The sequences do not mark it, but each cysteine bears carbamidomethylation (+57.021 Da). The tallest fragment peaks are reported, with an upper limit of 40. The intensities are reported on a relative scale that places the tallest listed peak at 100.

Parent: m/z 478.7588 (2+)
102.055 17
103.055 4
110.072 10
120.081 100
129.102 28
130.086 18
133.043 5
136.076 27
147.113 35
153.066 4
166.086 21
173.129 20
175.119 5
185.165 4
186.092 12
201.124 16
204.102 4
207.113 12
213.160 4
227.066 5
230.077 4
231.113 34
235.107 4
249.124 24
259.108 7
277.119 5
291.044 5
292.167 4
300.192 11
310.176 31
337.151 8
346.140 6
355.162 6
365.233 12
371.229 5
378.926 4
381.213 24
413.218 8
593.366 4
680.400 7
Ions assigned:
- 147.113: y1 +K
- 310.176: y2 +Y
- 381.213: y3 +A
- 593.366: y5 +LV
- 680.400: y6 +S
- 277.119: b2 +EF
- 129.102: y1-H2O
- 130.086: y1-NH3
- 292.167: y2-H2O
- 259.108: b2-H2O
- 346.140: b3-H2O
- 102.055: a1
- 249.124: a2
- 173.129: int. SL-CO
- 185.165: int. LV-CO
- 201.124: int. SL
- 207.113: int. FS-CO
- 213.160: int. LV
- 235.107: int. FS
- 300.192: int. SLV
- 371.229: int. SLVA
- 120.081: immonium F
- 136.076: immonium Y
Best match: EFSLVAYK
Confidence: 0.99
PTMs: none; Chemical formula: C46H69N9O13; Theoretical neutral mass: 955.5015 Da; Mass error: +1.6 ppm; Matched intensity: 73%; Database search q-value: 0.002; Peptide ends: one end was not made by the enzyme; Residues whose order the peaks leave open: E1-F2, L4-V5

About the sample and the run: Sample organism: Rattus norvegicus. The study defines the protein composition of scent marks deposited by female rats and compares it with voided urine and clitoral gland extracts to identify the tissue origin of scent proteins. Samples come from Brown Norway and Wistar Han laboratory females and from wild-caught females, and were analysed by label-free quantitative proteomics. Scent marks, urine or clitoral gland extracts diluted in 25 mM ammonium bicarbonate, in-solution trypsin digestion; nanoLC C18 (50 cm) 3-40% acetonitrile gradient, Q Exactive or Q Exactive HF, DDA top-10 HCD, label-free quantification. Conditions of this sample: method: nanoLC-MS/MS, data-dependent acquisition, label-free. Digestion of the proteins employed trypsin.